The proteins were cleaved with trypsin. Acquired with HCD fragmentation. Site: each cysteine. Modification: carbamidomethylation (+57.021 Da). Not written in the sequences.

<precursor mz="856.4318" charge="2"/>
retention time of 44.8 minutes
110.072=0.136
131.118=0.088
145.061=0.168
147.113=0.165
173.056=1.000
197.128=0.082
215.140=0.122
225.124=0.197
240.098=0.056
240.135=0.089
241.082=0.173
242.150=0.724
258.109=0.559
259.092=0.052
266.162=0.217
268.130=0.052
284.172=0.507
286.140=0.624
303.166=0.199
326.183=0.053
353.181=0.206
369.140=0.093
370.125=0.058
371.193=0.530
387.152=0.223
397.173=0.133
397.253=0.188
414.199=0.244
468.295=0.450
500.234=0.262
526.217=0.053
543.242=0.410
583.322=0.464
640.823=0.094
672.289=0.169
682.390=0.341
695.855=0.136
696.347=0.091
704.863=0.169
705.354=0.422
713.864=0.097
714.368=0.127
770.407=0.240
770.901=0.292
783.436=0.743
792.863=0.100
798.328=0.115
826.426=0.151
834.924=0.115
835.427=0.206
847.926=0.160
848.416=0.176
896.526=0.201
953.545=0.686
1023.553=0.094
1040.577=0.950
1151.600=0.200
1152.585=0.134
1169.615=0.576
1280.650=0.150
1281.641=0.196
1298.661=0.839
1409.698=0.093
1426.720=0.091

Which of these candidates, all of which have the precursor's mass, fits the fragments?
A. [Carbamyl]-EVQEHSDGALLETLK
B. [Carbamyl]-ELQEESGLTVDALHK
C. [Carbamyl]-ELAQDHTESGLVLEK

The answer is B. A count of matched b and y ions gives 3 for A, 20 for B and 6 for C.

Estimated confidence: secure, 99%
Fragment assignments: Imm-H 110.072, a1 145.061, y1 147.113, b1 173.056, internal LT-H2O 197.128, internal LT 215.140, internal QE-H2O 240.098, internal EE-H2O 241.082, internal LQ 242.150, internal QE 258.109, internal EE 259.092, y2-H2O 266.162, b2-H2O 268.130, y2 284.172, b2 286.140, internal LQE-H2O 353.181, internal QEE-H2O 369.140, internal LQE 371.193, internal QEE 387.152, b3-NH3 397.173, y3 397.253, b3 414.199, y4 468.295, internal LQEE 500.234, b4-NH3 526.217, b4 543.242, y5 583.322, y12-H2O++ 640.823, b5 672.289, y6 682.390, y13-H2O++ 704.863, y13-NH3++ 705.354, y13++ 713.864, y13++ isotope 714.368, y14++ 770.407, y7 783.436, b7-H2O 798.328, y8 896.526, y9 953.545, y10-NH3 1023.553, y10 1040.577, y11-H2O 1151.600, y11-NH3 1152.585, y11 1169.615, y12-H2O 1280.650, y12-NH3 1281.641, y12 1298.661, y13-NH3 1409.698, y13 1426.720